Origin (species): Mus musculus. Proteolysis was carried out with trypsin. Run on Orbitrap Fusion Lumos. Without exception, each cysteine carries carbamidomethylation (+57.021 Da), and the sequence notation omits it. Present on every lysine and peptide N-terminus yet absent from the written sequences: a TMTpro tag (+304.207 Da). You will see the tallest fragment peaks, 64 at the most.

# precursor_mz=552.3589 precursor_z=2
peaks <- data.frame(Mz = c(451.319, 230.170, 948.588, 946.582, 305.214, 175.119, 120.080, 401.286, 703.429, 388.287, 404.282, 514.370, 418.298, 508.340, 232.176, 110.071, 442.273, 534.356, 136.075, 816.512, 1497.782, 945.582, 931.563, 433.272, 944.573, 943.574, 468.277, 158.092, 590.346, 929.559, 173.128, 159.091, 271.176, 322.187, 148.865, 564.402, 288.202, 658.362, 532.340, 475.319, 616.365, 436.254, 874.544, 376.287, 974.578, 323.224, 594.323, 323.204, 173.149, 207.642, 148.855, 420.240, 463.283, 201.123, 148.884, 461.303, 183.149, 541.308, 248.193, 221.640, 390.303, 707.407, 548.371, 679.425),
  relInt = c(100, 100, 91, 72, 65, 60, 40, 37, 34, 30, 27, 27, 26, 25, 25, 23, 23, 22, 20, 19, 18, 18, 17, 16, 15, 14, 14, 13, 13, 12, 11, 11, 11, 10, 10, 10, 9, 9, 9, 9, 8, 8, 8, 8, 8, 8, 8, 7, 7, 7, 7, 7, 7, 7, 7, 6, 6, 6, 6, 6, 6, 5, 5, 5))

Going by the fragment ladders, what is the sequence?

For the precursor at m/z 552.3589 in charge state 2+, the neutral mass is 1102.703 Da.

y fragments, read from the C-terminus, starting with one water and one proton (19.018):
y1 175.119: +156.101 = R
y2 288.202: +113.083 = L/I
y3 401.286: +113.084 = L/I
y4 514.370: +113.084 = L/I
From the last y ion to the whole peptide (MH+): 589.34 = a gap that fits E + R, or V + W, after taking off the terminal +304.21 (order open)

b ladder as read from the N-terminus, with a proton (1.007) as the base:
b1 418.298: +417.291 = L/I with the terminal +304.21
b2 475.319: +57.021 = G
b3 590.346: +115.027 = D
b4 703.429: +113.083 = L/I
b5 816.512: +113.083 = L/I
Spacing between the final b ion and MH+ minus water: 269.19 = a gap that fits L/I + R (order open)

The assignment is IGDILLR, and calculation gives its mass as 1102.703 Da. The ladders do not distinguish L from I.

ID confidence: 98%
What each peak is:
y1: 175.119
y2: 288.202
y3: 401.286
y4: 514.370
b1: 418.298
b2: 475.319
b3: 590.346
b4: 703.429
b5: 816.512
y1-NH3: 158.092
y2-NH3: 271.176
a1: 390.303
cleaved tag: 305.214